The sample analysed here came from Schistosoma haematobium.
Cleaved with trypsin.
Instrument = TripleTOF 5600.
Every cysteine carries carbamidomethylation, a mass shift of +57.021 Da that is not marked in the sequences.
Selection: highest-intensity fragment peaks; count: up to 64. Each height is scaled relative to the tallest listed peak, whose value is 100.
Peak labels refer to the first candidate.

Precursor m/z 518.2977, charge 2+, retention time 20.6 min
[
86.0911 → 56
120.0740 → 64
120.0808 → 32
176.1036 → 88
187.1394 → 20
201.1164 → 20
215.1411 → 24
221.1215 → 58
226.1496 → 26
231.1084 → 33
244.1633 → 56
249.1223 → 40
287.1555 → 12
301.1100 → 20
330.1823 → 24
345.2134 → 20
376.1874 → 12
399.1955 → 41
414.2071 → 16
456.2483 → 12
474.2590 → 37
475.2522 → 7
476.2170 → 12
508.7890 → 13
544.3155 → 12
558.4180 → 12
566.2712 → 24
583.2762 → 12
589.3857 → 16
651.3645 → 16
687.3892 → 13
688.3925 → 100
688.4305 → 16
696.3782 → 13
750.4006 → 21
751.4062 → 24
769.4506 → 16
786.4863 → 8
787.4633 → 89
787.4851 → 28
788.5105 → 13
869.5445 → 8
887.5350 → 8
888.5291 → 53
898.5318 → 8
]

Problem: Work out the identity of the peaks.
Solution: 244.1633 -> y2 | 345.2134 -> y3 | 474.2590 -> y4 | 688.3925 -> y6 | 787.4633 -> y7 | 888.5291 -> y8 | 249.1223 -> b2 | 456.2483 -> y4-H2O | 769.4506 -> y7-H2O | 231.1084 -> b2-H2O | 330.1823 -> b3-H2O | 544.3155 -> b5-H2O | 221.1215 -> a2 | 215.1411 -> int. TL | 120.0808 -> F immonium

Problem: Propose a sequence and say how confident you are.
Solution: FTVTLETPK (prob. 99%)